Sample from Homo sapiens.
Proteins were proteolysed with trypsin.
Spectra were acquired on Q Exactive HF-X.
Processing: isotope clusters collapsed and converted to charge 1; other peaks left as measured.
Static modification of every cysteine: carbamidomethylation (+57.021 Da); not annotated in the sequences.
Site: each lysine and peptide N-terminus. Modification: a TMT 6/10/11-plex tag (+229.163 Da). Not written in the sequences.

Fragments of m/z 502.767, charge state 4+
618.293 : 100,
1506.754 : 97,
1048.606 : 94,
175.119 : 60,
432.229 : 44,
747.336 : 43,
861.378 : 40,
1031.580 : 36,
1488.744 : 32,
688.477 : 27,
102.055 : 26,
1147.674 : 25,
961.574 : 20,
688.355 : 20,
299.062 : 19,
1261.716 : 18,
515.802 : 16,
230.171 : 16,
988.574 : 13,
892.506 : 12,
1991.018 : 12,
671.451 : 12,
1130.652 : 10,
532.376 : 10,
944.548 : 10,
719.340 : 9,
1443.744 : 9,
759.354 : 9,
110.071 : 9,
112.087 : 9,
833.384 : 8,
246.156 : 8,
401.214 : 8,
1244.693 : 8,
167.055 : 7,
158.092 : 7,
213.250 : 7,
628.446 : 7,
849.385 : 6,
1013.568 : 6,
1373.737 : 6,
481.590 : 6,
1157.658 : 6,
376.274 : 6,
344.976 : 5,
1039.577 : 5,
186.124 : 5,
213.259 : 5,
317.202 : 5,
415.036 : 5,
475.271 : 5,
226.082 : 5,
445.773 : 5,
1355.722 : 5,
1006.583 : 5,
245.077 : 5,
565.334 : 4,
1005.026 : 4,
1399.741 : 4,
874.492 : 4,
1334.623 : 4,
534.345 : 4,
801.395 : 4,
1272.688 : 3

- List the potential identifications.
  1. SDADENVSASDKRR (0.99)

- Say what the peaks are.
  m/z 618.293: b4
m/z 1048.606: y7
m/z 175.119: y1
m/z 432.229: b2
m/z 747.336: b5
m/z 861.378: b6
m/z 1031.580: y7-NH3
m/z 688.477: y3
m/z 102.055: immonium E
m/z 1147.674: y8
m/z 961.574: y6
m/z 1261.716: y9
m/z 515.802: y7-H2O++
m/z 230.171: whole tag
m/z 671.451: y3-NH3
m/z 1130.652: y8-NH3
m/z 944.548: y6-NH3
m/z 719.340: a5
m/z 112.087: immonium R-NH3
m/z 833.384: a6
m/z 1244.693: y9-NH3
m/z 158.092: y1-NH3
m/z 1373.737: y10-NH3
m/z 317.202: b1
m/z 475.271: a3
m/z 445.773: y5++
m/z 245.077: int(DE)
m/z 565.334: y8-H2O++

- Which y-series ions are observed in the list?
  y1, y3, y5, y6, y7, y8 and y9.

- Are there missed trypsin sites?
  2, C-terminal to K12 and R13.